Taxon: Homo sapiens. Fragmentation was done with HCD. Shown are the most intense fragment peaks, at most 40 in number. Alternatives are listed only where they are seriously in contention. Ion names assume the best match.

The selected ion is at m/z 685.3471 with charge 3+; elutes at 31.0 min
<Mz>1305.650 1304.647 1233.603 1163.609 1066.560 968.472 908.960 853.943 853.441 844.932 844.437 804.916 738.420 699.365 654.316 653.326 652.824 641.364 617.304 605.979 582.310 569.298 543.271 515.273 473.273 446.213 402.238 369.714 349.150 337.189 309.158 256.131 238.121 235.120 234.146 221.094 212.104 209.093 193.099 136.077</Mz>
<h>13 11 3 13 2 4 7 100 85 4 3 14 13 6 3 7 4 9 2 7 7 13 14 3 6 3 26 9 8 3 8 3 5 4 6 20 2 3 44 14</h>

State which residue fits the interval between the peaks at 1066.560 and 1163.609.
The spacing of 97.049 matches proline (P), whose residue mass is 97.053.

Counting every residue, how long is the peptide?
It has 21 residues.

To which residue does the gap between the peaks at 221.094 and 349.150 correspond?
Peak-to-peak difference 128.056; matches glutamine (Q), residue mass 128.059.

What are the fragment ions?
234.146  y2 +SK
402.238  y4 +PA
473.273  y5 +A
641.364  y7 +PA
738.420  y8 +P
369.714  y8²⁺
1066.560  y12
1163.609  y13 +P
582.310  y13²⁺
699.365  y15²⁺ +PH
804.916  y17²⁺ +PN
853.441  y18²⁺ +P
569.298  y18³⁺
221.094  b2 +GY
349.150  b3 +Q
446.213  b8²⁺
844.437  y18-H2O²⁺
844.932  y18-NH3²⁺
908.960  y19-NH3²⁺
193.099  a2
212.104  internal PN
235.120  internal PH
238.121  internal PAS-H2O
256.131  internal PAS
309.158  internal PPN
337.189  internal PPAA
543.271  internal PPNPH
136.077  Y immonium
853.943  y18²⁺ iso1

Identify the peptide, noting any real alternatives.
GYQPPNPHPGPSSPPAAPASK (0.99)